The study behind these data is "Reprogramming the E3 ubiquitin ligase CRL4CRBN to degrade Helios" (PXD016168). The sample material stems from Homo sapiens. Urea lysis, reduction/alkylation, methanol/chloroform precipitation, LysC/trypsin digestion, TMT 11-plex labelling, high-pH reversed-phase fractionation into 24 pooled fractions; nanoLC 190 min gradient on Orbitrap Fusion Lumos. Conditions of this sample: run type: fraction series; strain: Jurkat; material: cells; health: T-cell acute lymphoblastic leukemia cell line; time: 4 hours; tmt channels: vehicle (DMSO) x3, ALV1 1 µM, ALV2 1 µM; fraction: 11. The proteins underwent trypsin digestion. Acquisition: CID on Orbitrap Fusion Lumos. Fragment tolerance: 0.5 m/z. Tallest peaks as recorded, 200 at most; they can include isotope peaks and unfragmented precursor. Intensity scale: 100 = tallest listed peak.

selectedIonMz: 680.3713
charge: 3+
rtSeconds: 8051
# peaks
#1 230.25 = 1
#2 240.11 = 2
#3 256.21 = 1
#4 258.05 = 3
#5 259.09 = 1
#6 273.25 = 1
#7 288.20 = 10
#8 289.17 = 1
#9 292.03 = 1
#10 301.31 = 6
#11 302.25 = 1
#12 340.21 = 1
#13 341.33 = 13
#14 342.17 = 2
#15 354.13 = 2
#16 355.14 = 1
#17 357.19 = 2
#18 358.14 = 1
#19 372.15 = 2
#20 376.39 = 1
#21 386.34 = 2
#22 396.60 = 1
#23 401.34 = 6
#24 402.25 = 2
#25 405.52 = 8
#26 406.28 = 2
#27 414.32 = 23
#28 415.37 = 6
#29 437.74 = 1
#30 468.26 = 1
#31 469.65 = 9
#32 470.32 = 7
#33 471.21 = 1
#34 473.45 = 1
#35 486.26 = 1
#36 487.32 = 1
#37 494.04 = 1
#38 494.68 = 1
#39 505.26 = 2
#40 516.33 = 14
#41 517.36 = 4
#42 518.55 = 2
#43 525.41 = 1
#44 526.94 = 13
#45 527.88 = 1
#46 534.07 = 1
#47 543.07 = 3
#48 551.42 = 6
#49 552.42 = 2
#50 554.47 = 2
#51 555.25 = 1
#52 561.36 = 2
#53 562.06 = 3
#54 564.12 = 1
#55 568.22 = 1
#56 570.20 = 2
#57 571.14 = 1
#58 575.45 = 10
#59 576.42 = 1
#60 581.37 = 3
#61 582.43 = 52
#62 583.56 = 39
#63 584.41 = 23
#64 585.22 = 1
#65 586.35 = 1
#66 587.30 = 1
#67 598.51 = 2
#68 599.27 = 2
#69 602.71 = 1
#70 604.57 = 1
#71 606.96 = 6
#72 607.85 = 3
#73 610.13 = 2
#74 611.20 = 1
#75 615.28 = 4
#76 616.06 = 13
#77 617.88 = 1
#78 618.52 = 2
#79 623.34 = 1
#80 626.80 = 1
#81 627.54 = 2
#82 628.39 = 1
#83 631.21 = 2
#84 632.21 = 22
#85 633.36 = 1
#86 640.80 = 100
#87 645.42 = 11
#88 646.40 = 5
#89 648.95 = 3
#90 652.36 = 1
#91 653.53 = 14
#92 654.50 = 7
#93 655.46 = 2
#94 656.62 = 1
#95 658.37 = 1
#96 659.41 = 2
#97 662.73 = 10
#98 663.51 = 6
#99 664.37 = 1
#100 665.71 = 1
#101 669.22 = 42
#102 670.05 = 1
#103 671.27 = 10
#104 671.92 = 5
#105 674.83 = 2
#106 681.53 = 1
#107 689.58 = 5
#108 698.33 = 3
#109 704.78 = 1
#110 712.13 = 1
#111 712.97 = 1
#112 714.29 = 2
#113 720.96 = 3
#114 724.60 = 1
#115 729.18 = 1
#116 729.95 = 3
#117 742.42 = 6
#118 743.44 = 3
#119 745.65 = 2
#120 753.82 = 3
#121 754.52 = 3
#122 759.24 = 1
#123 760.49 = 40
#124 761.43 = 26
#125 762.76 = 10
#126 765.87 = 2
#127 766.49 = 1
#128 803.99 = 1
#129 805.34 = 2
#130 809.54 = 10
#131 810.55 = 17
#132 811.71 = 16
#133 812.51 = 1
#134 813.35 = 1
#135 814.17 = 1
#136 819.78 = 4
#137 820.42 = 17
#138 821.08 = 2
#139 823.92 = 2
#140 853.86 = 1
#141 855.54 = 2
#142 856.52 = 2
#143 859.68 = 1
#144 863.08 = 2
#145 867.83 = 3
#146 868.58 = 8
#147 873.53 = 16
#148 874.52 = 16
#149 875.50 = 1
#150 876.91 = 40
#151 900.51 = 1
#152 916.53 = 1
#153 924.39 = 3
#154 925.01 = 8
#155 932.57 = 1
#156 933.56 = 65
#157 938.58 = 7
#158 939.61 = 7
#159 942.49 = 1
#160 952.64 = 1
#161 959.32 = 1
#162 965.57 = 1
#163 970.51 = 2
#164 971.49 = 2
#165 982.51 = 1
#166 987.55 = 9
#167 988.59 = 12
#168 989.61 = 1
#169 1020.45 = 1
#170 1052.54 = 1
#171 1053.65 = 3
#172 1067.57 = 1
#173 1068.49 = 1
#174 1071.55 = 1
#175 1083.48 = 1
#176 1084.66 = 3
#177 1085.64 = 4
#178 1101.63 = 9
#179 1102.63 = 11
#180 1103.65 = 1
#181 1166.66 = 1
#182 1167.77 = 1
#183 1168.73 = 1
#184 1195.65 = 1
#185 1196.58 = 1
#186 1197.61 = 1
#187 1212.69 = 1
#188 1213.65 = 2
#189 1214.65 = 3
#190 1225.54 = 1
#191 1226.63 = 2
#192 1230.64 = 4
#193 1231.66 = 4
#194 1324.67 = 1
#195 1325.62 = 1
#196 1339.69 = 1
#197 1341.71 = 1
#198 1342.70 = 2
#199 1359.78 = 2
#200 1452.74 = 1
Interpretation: [TMT6plex]-ALPAVQQ[Deamidated]NNLDEDLIR - 50%; alternatively [TMT6plex]-ALPAVQ[Deamidated]QNNLDEDLIR - 40%; alternatively [TMT6plex]-ALPAVQQN[Deamidated]NLDEDLIR - 5%
From protein: Ubiquitin-like modifier-activating enzyme 1 (UBA1, P22314)
Position in protein: 369-384
Taxon: Homo sapiens
Measured neutral mass: 2038.092 Da
Assigned peaks under the best match: y2 = 288.20; b1 = 301.31; b5++ = 341.33; y3 = 401.34; y3 M+1 = 402.25; b6++ = 405.52; b2 = 414.32; b2 M+1 = 415.37; y4 = 516.33; y4 M+1 = 517.36; b8++ = 526.94; y9++ = 551.42; b4 = 582.43; y10++ = 616.06; b10++ = 640.80; y5 = 645.42; y5 M+1 = 646.40; a5 = 653.53; y6-H2O = 742.42; y6 = 760.49; b12++ = 762.76; b6 = 809.54; y7-NH3 = 856.52; y7 = 873.53; b14++ = 876.91; b7 = 938.58; y8 = 987.55; y9 = 1101.63; y10-NH3 = 1213.65; y10 = 1230.64